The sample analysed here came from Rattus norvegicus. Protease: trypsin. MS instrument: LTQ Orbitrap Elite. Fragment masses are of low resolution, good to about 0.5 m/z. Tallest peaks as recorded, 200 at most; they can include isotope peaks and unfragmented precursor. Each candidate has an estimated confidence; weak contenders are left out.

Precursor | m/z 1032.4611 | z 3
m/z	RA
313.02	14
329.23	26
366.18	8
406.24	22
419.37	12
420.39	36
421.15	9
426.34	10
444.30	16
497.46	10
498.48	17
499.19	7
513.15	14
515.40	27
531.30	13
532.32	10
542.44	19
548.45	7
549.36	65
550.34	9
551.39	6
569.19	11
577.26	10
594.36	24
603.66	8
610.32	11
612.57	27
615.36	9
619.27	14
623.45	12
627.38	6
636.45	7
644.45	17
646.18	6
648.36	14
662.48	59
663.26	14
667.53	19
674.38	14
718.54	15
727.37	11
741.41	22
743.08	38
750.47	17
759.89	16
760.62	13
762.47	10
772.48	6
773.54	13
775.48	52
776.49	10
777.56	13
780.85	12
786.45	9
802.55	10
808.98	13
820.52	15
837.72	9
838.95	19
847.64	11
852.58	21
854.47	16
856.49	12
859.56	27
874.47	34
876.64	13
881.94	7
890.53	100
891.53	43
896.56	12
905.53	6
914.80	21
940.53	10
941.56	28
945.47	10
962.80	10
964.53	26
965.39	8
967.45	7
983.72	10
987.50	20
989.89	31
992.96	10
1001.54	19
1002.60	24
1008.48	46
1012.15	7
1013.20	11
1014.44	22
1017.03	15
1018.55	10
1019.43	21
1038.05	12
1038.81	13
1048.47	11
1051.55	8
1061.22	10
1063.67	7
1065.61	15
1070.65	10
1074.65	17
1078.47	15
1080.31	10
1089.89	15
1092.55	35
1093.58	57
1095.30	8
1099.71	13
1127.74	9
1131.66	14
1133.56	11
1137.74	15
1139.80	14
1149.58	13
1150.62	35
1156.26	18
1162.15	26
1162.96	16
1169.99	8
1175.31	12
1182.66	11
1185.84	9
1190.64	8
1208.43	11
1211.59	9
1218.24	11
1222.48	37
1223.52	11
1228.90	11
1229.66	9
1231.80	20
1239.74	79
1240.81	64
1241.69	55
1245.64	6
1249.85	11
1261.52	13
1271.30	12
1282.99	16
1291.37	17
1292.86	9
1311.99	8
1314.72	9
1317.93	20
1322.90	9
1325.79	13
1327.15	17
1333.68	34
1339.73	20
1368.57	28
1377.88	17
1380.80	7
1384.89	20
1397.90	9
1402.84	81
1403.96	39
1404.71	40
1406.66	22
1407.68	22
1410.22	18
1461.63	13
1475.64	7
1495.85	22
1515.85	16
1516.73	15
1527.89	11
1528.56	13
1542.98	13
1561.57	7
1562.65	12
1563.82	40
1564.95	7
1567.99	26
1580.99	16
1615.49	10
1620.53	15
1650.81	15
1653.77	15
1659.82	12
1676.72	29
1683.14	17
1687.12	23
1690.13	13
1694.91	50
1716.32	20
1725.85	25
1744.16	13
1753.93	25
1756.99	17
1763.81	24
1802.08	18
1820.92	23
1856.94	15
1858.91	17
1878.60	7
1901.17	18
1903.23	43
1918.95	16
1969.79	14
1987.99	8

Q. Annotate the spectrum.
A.
420.39  y4
426.34  b4-H2O
444.30  b4
531.30  b5
549.36  y5
550.34  y5+i
644.45  y6-H2O
662.48  y6
741.41  b7-H2O
775.48  y7
776.49  y7+i
847.64  b15^2
856.49  b8-H2O
874.47  b8
890.53  y8
891.53  y8+i
1002.60  b9 or b17^2
1074.65  y9-H2O
1092.55  y9
1149.58  b10
1239.74  y10
1240.81  y10+i
1402.84  y11
1403.96  y11+i
1406.66  b12
1407.68  b12+i
1515.85  y12
1516.73  y12+i
1856.94  b16

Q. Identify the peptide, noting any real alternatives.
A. NESLSVEDQM[Oxidation]EQSSLYFW[Oxidation]DLLEGSEK
Match confidence: 90%
Next best: none

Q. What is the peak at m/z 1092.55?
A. The signal at m/z 1092.55 corresponds to y9, namely the last 9 residues (WDLLEGSEK), charge 1+.

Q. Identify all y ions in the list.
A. y4, y5, y6, y7, y8, y9, y10, y11 and y12.

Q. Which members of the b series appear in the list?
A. b4, b5, b8, b10, b12, b15 and b16.

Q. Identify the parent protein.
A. Caprin family member 2 (Caprin2, A0ABK0M449), residues 275 to 300.